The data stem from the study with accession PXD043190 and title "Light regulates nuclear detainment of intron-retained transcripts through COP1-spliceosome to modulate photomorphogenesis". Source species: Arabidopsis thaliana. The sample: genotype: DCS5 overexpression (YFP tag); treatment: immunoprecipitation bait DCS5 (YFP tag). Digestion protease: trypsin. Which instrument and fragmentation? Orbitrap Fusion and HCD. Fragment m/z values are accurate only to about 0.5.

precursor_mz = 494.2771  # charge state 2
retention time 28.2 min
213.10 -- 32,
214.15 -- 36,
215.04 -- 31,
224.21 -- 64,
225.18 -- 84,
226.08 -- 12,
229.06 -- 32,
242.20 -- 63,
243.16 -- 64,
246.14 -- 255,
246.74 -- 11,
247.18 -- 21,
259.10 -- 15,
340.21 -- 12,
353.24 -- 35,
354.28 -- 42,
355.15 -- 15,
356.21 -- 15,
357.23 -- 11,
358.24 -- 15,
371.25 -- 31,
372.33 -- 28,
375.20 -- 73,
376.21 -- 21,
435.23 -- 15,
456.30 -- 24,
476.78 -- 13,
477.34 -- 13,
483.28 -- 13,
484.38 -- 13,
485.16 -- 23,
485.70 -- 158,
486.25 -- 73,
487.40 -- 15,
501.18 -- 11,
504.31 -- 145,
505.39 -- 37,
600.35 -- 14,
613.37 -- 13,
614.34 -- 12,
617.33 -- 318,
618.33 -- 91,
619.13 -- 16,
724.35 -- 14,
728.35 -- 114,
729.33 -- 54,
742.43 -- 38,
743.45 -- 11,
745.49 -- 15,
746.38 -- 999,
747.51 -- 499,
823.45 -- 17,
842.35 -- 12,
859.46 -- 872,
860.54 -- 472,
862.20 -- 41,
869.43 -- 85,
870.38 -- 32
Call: KLELEEAR - firm, 99%
Mods: none
Theoretical neutral mass: 986.5397 Da
Mass error: -0.0 ppm
Share of listed intensity explained: 84%
Neutral mass: 986.540 Da
Order taken from the database: A7-R8
Interpreted peaks:
246.14 → y2 +AR
375.20 → y3 +E
504.31 → y4 +E
617.33 → y5 +L
746.38 → y6 +E
859.46 → y7 +L
242.20 → b2 +KL
371.25 → b3 +E
742.43 → b6 +LEE
229.06 → y2-NH3
486.25 → y4-H2O
728.35 → y6-H2O
224.21 → b2-H2O
225.18 → b2-NH3
353.24 → b3-H2O
354.28 → b3-NH3
214.15 → a2
456.30 → a4
376.21 → y3+i
487.40 → y4-H2O+i
505.39 → y4+i
618.33 → y5+i
743.45 → b6+i
747.51 → y6+i
860.54 → y7+i